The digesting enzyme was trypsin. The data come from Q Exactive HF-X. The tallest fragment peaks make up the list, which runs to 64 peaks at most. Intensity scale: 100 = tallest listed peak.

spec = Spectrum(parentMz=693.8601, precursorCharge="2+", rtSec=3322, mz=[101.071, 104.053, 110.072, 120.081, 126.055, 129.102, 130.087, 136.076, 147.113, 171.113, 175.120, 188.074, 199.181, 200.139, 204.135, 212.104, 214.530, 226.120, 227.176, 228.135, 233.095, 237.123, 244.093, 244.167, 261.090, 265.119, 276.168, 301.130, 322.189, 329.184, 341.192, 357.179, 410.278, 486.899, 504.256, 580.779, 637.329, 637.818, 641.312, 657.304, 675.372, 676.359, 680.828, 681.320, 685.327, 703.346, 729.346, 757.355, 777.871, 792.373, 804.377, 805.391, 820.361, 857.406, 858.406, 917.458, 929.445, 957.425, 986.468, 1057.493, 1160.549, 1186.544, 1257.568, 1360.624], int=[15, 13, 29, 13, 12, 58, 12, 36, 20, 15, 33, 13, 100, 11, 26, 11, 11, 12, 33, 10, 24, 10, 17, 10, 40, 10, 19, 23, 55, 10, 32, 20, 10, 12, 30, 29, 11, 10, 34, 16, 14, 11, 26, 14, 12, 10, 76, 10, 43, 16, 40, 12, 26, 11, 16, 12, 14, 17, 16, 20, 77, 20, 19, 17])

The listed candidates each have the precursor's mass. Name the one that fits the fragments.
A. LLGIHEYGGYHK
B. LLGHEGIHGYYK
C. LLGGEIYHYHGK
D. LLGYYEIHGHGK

C, that is, LLGGEIYHYHGK. Number of matched b and y ions: 6 for A, 5 for B, 11 for C and 7 for D.

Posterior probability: 0.99
Annotated peaks: 147.113: y1, 204.135: y2, 341.192: y3, 504.256: y4, 641.312: y5, 804.377: y6, 917.458: y7, 1160.549: y10, 580.779: y10²⁺, 637.329: y11²⁺, 227.176: b2, 129.102: y1-H2O, 130.087: y1-NH3, 199.181: a2, 228.135: int. LGG, 244.093: int. GGE, 357.179: int. LGGE, 110.072: imm. H, 136.076: imm. Y